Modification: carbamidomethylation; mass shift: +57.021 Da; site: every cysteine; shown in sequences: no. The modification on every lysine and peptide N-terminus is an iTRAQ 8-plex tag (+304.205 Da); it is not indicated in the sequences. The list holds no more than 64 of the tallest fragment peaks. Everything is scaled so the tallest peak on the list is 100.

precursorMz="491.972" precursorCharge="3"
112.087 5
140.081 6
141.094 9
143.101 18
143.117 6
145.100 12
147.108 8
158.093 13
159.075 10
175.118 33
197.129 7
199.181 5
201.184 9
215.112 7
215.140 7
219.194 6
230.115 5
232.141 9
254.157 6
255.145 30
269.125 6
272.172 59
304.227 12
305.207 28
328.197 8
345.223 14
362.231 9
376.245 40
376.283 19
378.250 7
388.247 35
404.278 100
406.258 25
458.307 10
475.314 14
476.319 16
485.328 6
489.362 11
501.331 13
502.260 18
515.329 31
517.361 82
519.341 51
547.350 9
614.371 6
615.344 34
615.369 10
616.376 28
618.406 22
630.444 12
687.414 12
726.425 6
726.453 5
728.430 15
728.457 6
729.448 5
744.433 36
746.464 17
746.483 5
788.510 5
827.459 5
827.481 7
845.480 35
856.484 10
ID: TLVQILTEPR - probable
Molecular formula: C59[13C]7H116N17[15N]O19
Share of listed intensity explained: 32%
Cleavages seen: 8 of 9
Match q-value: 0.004
Source protein: ATP-dependent clpX-like chaperone, mitochondrial (Clpx, Q9JHS4)
Observed mass: 1472.894 Da
Stretches of unproven order: T7-E8
Labelled peaks: 112.087 is imm(R-NH3), 158.093 is y1-NH3, 175.118 is y1, 255.145 is y2-NH3, 272.172 is y2, 406.258 is b1, 501.331 is b2-H2O, 502.260 is y4, 519.341 is b2, 615.344 is y5, 618.406 is b3, 728.430 is y6, 728.457 is b4-H2O, 729.448 is b4-NH3, 746.464 is b4, 856.484 is y7
Probably mixed in: VLITGATGLLGR (3+, m/z 492.31): 232.141 is y2, 345.223 is y3, 458.307 is y4, 515.329 is y5, 517.361 is b2, 616.376 is y6, 630.444 is b3, 687.414 is y7, 744.433 is y8, 788.510 is b5, 845.480 is y9

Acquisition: The sample was taken from Mus musculus. Sample details: material: cultured fibroblast cells; time: 24 h treatment; medium: DMEM with 10% fetal bovine serum; mixed in run: normal NIH-3T3 and Ras-transformed NIH-3T3 cells treated with vehicle (DMSO), geldanamycin, PU-H71 or pochoxime A. Enzymatic digestion was performed using trypsin. Instrument: TripleTOF 5600.